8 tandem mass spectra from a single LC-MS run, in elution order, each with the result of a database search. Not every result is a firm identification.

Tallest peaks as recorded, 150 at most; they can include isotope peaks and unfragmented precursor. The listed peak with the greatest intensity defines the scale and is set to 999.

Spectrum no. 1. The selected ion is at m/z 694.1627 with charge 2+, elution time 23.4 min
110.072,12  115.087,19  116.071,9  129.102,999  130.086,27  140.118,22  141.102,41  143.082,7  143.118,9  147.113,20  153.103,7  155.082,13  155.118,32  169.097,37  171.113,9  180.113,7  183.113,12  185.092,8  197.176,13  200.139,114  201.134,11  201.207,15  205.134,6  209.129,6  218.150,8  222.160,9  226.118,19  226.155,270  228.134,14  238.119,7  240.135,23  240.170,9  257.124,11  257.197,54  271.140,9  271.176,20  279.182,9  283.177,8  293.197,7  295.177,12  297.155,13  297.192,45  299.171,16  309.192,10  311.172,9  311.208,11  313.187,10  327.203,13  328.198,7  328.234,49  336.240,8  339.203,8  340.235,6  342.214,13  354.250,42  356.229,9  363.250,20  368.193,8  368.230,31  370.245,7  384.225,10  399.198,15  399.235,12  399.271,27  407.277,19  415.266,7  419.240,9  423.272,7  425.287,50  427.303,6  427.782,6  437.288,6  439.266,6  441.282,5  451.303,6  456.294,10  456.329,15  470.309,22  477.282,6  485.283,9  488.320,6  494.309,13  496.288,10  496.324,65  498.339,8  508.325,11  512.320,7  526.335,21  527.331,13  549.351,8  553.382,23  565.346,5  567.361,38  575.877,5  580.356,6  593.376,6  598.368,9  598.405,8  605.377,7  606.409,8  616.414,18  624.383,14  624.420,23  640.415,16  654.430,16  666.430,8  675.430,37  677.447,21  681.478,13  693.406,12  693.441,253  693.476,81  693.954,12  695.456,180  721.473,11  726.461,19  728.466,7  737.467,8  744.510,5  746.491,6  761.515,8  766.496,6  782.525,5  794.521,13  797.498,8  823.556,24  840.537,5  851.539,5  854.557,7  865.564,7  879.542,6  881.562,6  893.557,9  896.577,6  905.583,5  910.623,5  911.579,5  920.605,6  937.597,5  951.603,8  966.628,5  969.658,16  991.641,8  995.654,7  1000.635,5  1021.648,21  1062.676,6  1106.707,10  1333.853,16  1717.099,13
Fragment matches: no assignments
Interpretation: no reliable match

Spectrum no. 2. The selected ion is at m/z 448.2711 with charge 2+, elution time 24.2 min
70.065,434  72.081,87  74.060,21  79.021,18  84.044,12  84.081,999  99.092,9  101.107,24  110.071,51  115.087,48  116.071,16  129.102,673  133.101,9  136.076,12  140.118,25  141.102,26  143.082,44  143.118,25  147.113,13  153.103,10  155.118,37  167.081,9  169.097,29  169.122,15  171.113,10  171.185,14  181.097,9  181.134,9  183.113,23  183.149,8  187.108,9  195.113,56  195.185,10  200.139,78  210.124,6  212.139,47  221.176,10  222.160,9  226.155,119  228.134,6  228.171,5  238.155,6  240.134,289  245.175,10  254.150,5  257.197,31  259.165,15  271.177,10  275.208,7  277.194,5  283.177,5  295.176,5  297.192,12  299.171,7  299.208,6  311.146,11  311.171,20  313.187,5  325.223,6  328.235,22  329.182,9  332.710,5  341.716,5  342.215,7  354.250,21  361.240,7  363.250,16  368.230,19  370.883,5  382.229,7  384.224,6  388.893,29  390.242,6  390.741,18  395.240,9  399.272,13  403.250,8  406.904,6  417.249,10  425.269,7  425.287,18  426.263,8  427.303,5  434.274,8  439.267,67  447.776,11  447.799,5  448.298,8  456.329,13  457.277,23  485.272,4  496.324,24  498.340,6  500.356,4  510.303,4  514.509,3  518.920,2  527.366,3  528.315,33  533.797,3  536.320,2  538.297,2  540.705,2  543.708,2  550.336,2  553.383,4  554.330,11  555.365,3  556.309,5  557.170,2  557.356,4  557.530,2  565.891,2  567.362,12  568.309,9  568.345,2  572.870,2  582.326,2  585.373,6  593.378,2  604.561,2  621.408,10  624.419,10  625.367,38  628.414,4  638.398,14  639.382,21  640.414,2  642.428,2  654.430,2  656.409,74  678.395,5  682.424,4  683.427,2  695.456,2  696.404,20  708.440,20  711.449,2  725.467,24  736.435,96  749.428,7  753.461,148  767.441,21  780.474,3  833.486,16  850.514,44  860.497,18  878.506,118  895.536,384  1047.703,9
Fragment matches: no assignments
Interpretation: no confident match

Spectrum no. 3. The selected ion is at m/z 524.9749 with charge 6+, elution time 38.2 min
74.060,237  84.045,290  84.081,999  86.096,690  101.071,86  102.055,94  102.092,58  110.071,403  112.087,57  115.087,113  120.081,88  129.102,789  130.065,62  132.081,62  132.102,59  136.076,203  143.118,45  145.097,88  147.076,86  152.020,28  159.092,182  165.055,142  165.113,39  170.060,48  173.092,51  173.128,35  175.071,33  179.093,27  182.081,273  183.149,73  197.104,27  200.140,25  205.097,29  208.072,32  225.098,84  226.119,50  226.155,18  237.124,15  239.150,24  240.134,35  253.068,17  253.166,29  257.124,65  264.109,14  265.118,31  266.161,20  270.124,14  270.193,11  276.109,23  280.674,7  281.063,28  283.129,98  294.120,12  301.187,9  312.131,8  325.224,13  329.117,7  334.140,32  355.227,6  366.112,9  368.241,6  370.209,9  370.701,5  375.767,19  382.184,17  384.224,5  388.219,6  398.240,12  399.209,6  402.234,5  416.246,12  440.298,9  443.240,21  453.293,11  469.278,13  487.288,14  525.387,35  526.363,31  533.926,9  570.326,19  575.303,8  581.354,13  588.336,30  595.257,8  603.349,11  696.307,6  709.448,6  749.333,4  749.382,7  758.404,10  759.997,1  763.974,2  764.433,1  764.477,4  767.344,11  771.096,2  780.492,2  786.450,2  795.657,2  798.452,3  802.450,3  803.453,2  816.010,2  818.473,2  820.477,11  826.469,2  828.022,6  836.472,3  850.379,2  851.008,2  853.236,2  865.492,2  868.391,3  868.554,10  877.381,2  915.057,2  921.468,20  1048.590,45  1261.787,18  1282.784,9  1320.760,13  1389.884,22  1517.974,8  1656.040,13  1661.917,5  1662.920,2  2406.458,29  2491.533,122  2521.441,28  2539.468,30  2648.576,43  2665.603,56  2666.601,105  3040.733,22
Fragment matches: no assignments
Interpretation: unknown

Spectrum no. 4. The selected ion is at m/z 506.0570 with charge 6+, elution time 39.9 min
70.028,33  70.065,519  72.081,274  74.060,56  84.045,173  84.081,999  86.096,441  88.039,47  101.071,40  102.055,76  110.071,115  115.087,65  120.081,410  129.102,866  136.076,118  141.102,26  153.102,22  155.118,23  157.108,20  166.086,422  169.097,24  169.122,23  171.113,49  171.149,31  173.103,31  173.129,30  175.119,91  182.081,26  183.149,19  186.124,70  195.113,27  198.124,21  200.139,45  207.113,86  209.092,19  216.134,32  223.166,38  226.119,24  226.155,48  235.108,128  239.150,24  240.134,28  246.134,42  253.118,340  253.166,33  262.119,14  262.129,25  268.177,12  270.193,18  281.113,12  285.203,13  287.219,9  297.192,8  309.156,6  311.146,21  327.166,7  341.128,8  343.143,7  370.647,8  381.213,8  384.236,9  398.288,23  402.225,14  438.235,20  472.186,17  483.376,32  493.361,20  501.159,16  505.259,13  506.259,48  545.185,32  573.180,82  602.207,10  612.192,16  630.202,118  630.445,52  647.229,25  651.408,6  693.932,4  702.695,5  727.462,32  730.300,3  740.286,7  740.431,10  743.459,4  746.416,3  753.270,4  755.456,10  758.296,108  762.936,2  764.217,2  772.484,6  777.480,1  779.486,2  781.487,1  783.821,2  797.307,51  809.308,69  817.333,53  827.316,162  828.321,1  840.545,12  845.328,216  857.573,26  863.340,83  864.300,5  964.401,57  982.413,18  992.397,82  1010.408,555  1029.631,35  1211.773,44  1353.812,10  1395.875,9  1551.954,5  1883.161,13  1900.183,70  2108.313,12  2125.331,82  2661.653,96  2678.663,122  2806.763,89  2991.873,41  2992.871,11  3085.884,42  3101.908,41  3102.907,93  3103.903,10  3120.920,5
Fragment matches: no assignments
Interpretation: unassigned

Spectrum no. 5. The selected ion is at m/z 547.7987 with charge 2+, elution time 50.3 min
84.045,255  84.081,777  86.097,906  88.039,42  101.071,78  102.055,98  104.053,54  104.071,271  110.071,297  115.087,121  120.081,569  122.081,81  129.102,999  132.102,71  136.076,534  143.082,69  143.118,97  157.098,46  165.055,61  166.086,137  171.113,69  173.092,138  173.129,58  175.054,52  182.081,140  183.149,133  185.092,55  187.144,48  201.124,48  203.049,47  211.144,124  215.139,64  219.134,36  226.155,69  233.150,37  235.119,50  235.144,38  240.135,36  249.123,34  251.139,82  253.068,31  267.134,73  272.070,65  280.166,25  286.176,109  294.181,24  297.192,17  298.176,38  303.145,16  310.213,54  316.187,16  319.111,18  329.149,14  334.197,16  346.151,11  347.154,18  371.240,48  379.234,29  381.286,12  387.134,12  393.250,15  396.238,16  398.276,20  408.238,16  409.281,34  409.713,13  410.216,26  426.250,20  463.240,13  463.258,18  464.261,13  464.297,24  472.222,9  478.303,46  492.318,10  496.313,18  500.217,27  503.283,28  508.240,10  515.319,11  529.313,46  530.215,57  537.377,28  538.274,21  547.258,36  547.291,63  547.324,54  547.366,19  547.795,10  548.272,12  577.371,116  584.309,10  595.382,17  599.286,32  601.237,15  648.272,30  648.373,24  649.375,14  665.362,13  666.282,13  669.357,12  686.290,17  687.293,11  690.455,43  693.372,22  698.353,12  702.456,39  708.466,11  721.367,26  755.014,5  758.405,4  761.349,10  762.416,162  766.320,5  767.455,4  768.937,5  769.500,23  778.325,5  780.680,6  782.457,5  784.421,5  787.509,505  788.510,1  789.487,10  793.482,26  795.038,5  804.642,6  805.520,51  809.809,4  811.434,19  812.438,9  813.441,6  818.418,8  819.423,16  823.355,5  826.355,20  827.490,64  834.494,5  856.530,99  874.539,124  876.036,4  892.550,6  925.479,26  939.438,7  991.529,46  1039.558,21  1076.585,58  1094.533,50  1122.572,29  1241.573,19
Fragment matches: no assignments
Interpretation: not identified

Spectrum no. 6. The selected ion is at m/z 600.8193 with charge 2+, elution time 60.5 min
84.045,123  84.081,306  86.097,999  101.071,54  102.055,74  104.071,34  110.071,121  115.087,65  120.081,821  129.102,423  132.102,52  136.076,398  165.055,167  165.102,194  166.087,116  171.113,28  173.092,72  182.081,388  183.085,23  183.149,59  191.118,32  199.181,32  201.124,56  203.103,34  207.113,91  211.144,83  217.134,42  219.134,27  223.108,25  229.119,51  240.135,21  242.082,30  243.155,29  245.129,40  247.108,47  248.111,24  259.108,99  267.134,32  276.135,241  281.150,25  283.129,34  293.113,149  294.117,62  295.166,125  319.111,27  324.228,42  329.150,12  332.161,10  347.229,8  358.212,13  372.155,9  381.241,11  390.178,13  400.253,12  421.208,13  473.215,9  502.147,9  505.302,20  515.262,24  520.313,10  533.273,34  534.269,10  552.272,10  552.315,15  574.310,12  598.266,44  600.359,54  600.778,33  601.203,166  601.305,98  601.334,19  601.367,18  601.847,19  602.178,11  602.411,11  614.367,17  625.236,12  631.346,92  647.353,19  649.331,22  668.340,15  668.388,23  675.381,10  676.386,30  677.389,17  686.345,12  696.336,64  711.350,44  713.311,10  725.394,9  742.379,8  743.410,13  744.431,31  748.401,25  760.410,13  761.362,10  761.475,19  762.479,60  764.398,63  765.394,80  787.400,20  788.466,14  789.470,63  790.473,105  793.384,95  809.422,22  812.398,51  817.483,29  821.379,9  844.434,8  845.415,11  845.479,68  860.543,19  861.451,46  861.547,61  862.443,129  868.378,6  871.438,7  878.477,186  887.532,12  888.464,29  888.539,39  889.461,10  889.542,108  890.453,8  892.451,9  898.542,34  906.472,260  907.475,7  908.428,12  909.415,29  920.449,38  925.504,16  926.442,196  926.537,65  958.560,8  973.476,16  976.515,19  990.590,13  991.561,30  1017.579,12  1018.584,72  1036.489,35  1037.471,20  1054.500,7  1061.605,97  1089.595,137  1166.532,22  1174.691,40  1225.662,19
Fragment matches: 86.10 = immonium L/I | 120.08 = immonium F | 136.08 = immonium Y | 182.08 = y1 | 84.08 = immonium K-NH3 | 906.47 = b7 | 276.14 = b2 | 878.48 = a7 | 293.11 = internal EY | 295.17 = y2 | 84.05 = immonium E-H2O | 259.11 = b2-NH3 | 793.38 = b6 | 211.14 = internal PL | 765.39 = a6 | 102.06 = immonium E | 696.34 = b5 | 294.12 = internal EY iso1 | 183.15 = internal PL-CO | 101.07 = immonium Q | 324.23 = internal PLI | 533.27 = b4 | 888.46 = b7-H2O | 515.26 = b4-H2O | 183.09 = y1 iso1 | 505.30 = y4 | 925.50 = y7 | 668.34 = a5 | 421.21 = internal KEY | 889.46 = b7-H2O iso1 | 907.48 = b7 iso1
Interpretation: FQKEYPLIY - 0.95
Probable second peptide in the scan: LIREYIVEY/2 at m/z 599.33, with 675.38 = b5 | 686.35 = y5 | 788.47 = b6 | 887.53 = b7

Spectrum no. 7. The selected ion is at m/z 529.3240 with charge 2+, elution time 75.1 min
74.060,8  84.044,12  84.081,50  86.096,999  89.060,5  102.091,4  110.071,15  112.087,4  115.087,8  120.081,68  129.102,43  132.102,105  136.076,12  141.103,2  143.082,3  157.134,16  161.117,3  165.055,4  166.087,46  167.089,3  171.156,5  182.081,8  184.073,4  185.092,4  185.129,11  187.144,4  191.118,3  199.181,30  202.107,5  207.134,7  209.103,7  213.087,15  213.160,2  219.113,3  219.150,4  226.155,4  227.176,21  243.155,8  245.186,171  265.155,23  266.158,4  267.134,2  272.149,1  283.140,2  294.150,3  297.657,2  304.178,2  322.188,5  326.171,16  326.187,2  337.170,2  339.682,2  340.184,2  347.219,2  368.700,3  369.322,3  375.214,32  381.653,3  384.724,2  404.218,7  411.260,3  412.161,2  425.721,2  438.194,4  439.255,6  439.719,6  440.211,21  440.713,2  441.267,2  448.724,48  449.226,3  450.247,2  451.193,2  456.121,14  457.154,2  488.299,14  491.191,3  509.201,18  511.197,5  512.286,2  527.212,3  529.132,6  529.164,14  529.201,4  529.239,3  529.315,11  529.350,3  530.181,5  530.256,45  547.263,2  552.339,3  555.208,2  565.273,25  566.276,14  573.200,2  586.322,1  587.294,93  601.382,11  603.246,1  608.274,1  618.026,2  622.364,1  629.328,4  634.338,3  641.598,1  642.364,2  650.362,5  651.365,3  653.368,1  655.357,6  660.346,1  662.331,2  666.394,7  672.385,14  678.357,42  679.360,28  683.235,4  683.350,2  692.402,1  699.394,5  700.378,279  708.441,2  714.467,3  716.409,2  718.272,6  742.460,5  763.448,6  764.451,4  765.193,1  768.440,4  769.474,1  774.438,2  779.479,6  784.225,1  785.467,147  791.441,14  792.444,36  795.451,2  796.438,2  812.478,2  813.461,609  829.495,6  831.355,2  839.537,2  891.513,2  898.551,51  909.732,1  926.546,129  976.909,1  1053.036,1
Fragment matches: 86.10 = immonium L/I | 813.46 = b7 | 700.38 = b6 | 245.19 = y2 | 785.47 = a7 | 926.55 = b8 | 132.10 = y1 | 587.29 = b5 | 120.08 = immonium F | 898.55 = a8 | 375.21 = b3 | 227.18 = y2-H2O | 326.17 = internal PDL | 213.09 = internal PD | 672.39 = a6 | 439.26 = internal PDLL | 112.09 = immonium R-NH3 | 185.09 = internal PD-CO | 191.12 = a2 | 294.15 = b5 2+ | 219.11 = b2 | 552.34 = internal PDLLL | 347.22 = a3 | 839.54 = y7 | 683.35 = b6-NH3 | 795.45 = b7-H2O | 796.44 = b7-NH3
Interpretation: FARPDLLLL - 0.90

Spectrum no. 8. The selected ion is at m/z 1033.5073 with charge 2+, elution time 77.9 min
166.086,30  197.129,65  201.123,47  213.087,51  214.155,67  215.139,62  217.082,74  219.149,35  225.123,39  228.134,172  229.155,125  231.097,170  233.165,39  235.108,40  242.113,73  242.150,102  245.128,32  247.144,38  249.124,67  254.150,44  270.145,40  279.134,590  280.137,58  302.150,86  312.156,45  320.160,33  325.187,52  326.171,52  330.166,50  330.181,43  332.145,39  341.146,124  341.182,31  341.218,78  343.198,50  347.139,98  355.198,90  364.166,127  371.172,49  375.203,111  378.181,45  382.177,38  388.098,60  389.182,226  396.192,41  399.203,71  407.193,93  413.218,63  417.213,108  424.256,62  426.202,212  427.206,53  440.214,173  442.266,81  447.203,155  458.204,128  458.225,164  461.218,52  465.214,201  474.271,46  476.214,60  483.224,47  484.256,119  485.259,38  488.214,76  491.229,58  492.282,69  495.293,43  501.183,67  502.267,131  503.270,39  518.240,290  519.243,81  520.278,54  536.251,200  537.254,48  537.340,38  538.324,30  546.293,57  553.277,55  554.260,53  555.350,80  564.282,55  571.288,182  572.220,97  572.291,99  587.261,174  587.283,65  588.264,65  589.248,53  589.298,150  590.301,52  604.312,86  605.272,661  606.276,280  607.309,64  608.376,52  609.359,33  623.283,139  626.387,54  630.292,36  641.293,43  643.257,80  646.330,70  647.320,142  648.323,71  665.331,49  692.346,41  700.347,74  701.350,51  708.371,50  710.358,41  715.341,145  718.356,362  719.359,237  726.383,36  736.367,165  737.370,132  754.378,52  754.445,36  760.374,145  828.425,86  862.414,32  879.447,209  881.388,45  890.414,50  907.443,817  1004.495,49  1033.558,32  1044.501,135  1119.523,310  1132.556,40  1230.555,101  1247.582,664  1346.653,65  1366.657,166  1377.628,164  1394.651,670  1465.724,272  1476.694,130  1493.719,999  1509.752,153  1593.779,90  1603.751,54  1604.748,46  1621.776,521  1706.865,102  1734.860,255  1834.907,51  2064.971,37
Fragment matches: 1493.72 = b12 | 907.44 = b7 | 1394.65 = b11 | 1247.58 = b10 | 1621.78 = b13 | 1119.52 = b9 | 1465.72 = a12 | 1734.86 = b14 | 879.45 = a7 | 231.10 = y2 | 1366.66 = a11 | 458.23 = internal QITD | 1377.63 = b11-NH3 | 715.34 = internal PDQFVQ | 760.37 = b6 | 1044.50 = y9-H2O | 1476.69 = b12-NH3 | 341.15 = internal PDQ | 375.20 = internal QFV | 1706.87 = a14 | 1230.56 = b10-NH3 | 1593.78 = a13 | 442.27 = internal VQIT | 341.22 = internal VQI | 488.21 = internal FPDQ | 646.33 = b5 | 587.28 = internal PDQFV | 325.19 = internal QIT-H2O | 213.09 = y2-H2O | 330.17 = internal ITD | 890.41 = b7-NH3 | 343.20 = internal QIT | 1004.50 = b8 | 312.16 = internal ITD-H2O | 235.11 = a2 | 332.15 = y3
Interpretation: FDLNRNFPDQFVQITDP - 0.99

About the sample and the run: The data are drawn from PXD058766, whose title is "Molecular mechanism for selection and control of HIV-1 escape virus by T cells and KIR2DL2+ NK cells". Organisms in this study: Homo sapiens and Human immunodeficiency virus 1. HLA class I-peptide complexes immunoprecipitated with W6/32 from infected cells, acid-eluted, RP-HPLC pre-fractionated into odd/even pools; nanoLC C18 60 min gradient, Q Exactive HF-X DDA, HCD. Experimental condition: strain: CD4.221-C*12:02; material: B lymphoblastoid cells; treatment: HIV-1 NL4-3 PolV472A infection; genotype: virus Pol V472A mutant; time: 3 days post infection; extract: HLA class I peptides (W6/32 immunoprecipitation); fraction: even fraction pool. The workflow contained no protease digestion step.